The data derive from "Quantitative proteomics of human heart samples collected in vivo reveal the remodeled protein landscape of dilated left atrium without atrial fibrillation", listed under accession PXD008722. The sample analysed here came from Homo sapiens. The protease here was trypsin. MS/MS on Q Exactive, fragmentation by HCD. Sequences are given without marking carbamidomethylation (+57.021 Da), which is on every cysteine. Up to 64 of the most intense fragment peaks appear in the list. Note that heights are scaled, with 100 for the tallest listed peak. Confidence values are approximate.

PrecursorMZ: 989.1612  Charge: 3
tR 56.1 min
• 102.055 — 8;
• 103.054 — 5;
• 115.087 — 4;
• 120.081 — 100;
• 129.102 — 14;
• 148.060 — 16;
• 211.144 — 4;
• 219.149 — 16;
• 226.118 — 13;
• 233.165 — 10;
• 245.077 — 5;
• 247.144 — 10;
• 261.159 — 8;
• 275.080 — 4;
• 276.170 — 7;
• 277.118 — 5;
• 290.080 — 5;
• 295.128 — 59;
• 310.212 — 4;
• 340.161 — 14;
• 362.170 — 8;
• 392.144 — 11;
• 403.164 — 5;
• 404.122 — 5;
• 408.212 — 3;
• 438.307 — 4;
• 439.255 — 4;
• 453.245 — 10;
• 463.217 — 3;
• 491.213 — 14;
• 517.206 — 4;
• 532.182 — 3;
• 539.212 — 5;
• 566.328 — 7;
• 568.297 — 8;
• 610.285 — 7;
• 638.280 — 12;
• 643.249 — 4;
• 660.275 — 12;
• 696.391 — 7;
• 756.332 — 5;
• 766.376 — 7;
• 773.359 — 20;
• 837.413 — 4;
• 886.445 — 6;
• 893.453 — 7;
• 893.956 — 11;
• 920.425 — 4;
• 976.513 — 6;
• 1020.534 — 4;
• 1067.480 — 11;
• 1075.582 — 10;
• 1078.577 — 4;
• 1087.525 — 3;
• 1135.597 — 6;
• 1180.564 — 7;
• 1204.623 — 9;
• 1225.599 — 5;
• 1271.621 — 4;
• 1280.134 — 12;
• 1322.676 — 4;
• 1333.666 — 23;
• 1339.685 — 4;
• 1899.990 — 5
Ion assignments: y1 = 148.060, y2 = 295.128, y3 = 408.212, y8 = 1067.480, y9 = 1180.564, b2 = 247.144, b3 = 362.170, b4 = 491.213, b5 = 638.280, b6 = 766.376, b8 = 976.513, b9 = 1075.582, b10 = 1204.623, b11 = 1333.666, b15++ = 893.453, y2-H2O = 277.118, a2 = 219.149, a4 = 463.217, a5 = 610.285, internal-PL = 211.144, internal-PQ = 226.118, internal-LF-CO = 233.165, internal-DE = 245.077, internal-LF = 261.159, internal-NC = 275.080, internal-FK = 276.170, internal-CE = 290.080, internal-PLV = 310.212, internal-PQN = 340.161, internal-FDE = 392.144, internal-CEL = 403.164, internal-NCE = 404.122, internal-KPLV = 438.307, internal-PLVE = 439.255, internal-PQNL = 453.245, internal-NCEL = 517.206, internal-QNCE = 532.182, internal-FDEF = 539.212, internal-PQNLI = 566.328, internal-PLVEE = 568.297, E immonium = 102.055, F immonium = 120.081, b15++ isotope = 893.956
Match: VFDEFKPLVEEPQNLIKQNCELFE (very high, 99%)
PTMs: only the fixed ones | Molecular formula: C135H205N31O42S | Precursor mass error: +1.3 ppm | Matched intensity: 78% | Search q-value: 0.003 | Cleavage: one end was not made by the enzyme